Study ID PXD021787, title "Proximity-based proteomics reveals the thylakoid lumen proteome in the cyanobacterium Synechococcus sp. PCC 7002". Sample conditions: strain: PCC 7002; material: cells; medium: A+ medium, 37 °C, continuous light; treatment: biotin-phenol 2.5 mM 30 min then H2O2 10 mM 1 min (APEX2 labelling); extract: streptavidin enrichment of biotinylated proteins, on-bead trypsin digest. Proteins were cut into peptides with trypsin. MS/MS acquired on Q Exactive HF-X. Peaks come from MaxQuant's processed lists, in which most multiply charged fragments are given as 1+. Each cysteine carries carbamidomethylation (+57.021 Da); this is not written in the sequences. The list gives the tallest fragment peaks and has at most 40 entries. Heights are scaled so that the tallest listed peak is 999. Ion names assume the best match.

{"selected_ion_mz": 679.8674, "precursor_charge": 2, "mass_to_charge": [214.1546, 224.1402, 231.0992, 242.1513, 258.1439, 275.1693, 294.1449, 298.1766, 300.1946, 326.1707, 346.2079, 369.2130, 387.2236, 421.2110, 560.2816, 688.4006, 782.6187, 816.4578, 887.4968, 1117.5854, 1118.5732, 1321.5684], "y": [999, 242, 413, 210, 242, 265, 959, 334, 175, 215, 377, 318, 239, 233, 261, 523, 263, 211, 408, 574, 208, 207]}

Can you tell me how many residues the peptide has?
Peptide length = 13 residues.

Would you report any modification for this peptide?
None to report.

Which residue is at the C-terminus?
Lysine, symbol K.

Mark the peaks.
275.1693: y2 +QK; 346.2079: y3 +A; 688.4006: y7; 816.4578: y8 +Q; 887.4968: y9 +A; 1117.5854: y11 +TE; 242.1513: b2 +QI; 258.1439: y2-NH3; 224.1402: b2-H2O; 326.1707: b3-NH3; 214.1546: a2; 231.0992: int TE

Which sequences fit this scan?
QITEAQGTALAQK
Probability: 99%